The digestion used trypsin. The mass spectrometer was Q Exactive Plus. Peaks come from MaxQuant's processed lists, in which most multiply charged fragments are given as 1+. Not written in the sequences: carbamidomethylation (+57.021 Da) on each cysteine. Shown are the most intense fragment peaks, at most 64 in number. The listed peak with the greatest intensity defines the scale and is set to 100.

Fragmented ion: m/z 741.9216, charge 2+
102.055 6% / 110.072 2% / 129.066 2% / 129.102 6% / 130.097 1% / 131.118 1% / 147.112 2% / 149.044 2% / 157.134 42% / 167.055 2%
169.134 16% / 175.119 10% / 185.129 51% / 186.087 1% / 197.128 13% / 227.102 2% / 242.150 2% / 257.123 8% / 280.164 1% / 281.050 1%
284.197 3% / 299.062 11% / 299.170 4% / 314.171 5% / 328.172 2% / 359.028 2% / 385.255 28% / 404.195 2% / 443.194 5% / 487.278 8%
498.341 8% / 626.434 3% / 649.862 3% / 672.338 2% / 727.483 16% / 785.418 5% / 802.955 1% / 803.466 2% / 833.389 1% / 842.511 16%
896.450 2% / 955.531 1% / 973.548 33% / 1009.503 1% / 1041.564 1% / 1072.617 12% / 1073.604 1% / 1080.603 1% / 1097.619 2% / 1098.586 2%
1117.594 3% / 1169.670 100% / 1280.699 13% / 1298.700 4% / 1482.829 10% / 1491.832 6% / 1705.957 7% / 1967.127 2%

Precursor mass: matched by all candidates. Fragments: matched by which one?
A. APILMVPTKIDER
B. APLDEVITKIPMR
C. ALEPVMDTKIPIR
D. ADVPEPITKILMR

C. b and y ion matches: 1 for A, 1 for B, 14 for C and 1 for D.

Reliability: almost certain, 99%
Matched peaks:
y10: 1169.67
b2: 185.13
a2: 157.13
y8: 973.55
y3: 385.26
internal PV-CO: 169.13
y7: 842.51
y6: 727.48
y11-H2O: 1280.70
internal PV: 197.13
y9: 1072.62
y1: 175.12
prec: 1482.83
y4: 498.34
y8++: 487.28
imm E: 102.06
internal PVMD: 443.19
b3: 314.17
y11++: 649.86
y5: 626.43
internal EP: 227.10
internal PVMDTK: 672.34
b10: 1098.59
y8-H2O: 955.53